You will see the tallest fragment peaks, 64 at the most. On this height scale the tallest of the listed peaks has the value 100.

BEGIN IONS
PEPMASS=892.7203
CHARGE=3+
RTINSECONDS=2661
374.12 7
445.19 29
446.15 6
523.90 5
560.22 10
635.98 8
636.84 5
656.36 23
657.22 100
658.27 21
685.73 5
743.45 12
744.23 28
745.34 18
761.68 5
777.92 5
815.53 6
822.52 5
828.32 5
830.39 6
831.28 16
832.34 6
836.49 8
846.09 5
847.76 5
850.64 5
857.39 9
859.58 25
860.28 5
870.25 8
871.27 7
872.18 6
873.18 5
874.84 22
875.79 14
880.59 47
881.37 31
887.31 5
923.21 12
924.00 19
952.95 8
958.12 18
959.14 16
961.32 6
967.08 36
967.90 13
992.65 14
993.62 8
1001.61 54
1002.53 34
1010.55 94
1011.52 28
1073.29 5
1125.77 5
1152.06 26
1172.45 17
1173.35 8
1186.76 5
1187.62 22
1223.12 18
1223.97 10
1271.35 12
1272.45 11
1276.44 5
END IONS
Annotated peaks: 374.12 y4 | 445.19 y5 | 446.15 y5 M+1 | 523.90 y12^2 | 560.22 y6 | 657.22 y7 | 658.27 y7 M+1 | 744.23 y8 | 831.28 y9 | 832.34 y9 M+1 | 859.58 b16^2 | 870.25 y10-18 | 923.21 b18^2 | 967.08 b19^2 | 1001.61 b20-18^2 | 1010.55 b20^2 | 1073.29 b10 | 1152.06 b23^2 | 1172.45 b11 | 1173.35 b11 M+1 | 1187.62 b24^2 | 1223.12 b25^2 | 1276.44 y14
Interpretation: NGEDAEEKEAVVEDDSAGSSPN(deam)AAAGR
Estimated confidence: 95%
Formula: C105H166N32O50 | Theoretical neutral mass: 2675.1431 Da | Precursor error: -1.5 ppm | Matched intensity: 53% | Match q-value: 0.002 | Order taken from the database: N1-A10, V12-E13, A17-G18, G26-R27

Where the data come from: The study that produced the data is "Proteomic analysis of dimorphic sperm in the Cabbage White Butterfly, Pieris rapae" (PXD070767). Source species: Pieris rapae rapae. Recorded for this sample: health: wild-caught adult male. The peptides come from proteins digested with trypsin. Tandem mass spectra were obtained on Orbitrap Fusion Lumos by means of CID fragmentation. Expect fragment mass errors of up to 0.5 m/z.